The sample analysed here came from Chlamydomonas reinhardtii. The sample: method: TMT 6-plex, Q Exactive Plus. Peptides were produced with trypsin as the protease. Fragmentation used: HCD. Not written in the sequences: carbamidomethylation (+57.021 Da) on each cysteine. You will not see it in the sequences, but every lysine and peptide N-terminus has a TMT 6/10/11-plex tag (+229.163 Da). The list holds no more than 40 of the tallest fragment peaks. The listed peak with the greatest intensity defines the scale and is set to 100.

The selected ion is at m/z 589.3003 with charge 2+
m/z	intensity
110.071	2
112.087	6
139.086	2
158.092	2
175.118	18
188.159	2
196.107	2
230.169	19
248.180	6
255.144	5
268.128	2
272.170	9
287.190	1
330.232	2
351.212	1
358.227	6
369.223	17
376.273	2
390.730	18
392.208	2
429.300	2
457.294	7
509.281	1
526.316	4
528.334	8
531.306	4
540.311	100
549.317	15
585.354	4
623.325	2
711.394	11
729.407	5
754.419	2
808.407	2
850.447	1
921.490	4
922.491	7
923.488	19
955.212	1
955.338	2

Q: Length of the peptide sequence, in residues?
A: 10 amino acid residues.

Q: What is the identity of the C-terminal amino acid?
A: Residue: arginine (R).

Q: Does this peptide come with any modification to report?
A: Reportable modification: yes; phosphorylation on S7.

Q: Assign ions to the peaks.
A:
m/z 175.118: y1 +R
m/z 272.170: y2 +P
m/z 369.223: y3 +P
m/z 287.190: b1 +G
m/z 358.227: b2 +A
m/z 457.294: b3 +V
m/z 528.334: b4 +A
m/z 585.354: b5 +G
m/z 158.092: y1-17
m/z 255.144: y2-17
m/z 351.212: y3-18
m/z 623.325: y7-98
m/z 711.394: b7-98
m/z 330.232: a2
m/z 429.300: a3
m/z 540.311: precursor-98^2
m/z 112.087: imm R-17
m/z 230.169: whole tag

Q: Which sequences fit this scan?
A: GAVAGGS(ph)PPR (99%)

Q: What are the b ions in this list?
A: b1, b2, b3, b4 and b5.

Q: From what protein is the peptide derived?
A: Uncharacterized protein (CHLRE_08g366600v5, A0A2K3DH01), residues 480 to 489 (not unique: other genes encoding it, 1).

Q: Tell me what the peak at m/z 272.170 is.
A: The annotation at m/z 272.170 is y2, which stands for the last 2 residues (PR), charge 1+.